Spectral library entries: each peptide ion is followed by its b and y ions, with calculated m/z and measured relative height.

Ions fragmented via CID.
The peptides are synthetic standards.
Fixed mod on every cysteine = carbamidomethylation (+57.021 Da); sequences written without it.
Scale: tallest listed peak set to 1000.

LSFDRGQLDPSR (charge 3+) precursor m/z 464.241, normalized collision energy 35
ion 175.119: 33 y(1)
ion 180.106: 31 y(3)++
ion 201.123: 397 b(2)
ion 237.619: 18 y(4)++
ion 262.151: 19 y(2)
ion 294.161: 43 y(5)++
ion 310.164: 18 b(5)++
ion 338.674: 3 b(6)++
ion 348.192: 14 b(3)
ion 358.190: 15 y(6)++
ion 359.204: 742 y(3)
ion 386.701: 17 y(7)++
ion 402.704: 161 b(7)++
ion 459.246: 13 b(8)++
ion 474.231: 160 y(4)
ion 516.759: 365 b(9)++
ion 522.265: 289 y(9)++
ion 587.315: 253 y(5)
ion 608.801: 10 b(11)++
ion 619.320: 24 b(5)
ion 639.315: 1000 y(11)++
ion 676.341: 12 b(6)
ion 715.373: 12 y(6)
ion 772.395: 17 y(7)
ion 804.400: 61 b(7)
ion 917.484: 10 b(8)
ion 1032.511: 12 b(9)

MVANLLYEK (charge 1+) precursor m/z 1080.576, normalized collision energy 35
ion 416.196: 30 b(4)
ion 439.219: 458 y(3)
ion 529.280: 211 b(5)
ion 552.303: 504 y(4)
ion 642.364: 240 b(6)
ion 665.387: 300 y(5)
ion 779.430: 417 y(6)
ion 805.428: 210 b(7)
ion 850.467: 556 y(7)
ion 934.470: 1000 b(8)
ion 949.535: 52 y(8)

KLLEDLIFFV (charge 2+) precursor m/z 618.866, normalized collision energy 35
ion 242.186: 22 b(2)
ion 265.155: 342 y(2)
ion 300.174: 13 b(5)++
ion 355.270: 41 b(3)
ion 412.223: 292 y(3)
ion 413.258: 97 b(7)++
ion 484.313: 190 b(4)
ion 486.792: 127 b(8)++
ion 525.307: 92 y(4)
ion 560.326: 1000 b(9)++
ion 599.340: 50 b(5)
ion 638.391: 24 y(5)
ion 712.424: 97 b(6)
ion 753.418: 27 y(6)
ion 825.508: 629 b(7)
ion 882.461: 21 y(7)
ion 972.576: 783 b(8)
ion 995.545: 27 y(8)
ion 1108.629: 5 y(9)
ion 1119.645: 158 b(9)

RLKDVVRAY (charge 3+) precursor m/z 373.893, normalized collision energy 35
ion 135.600: 1 b(2)++
ion 199.647: 37 b(3)++
ion 205.113: 1 y(3)++
ion 254.648: 8 y(4)++
ion 356.229: 10 b(6)++
ion 361.695: 1 y(6)++
ion 398.287: 456 b(3)
ion 409.219: 334 y(3)
ion 425.743: 38 y(7)++
ion 434.280: 98 b(7)++
ion 469.798: 76 b(8)++
ion 482.285: 9 y(8)++
ion 508.288: 1000 y(4)
ion 513.314: 314 b(4)
ion 607.356: 349 y(5)
ion 612.383: 32 b(5)
ion 711.451: 2 b(6)
ion 722.383: 114 y(6)
ion 850.478: 4 y(7)
ion 963.562: 1 y(8)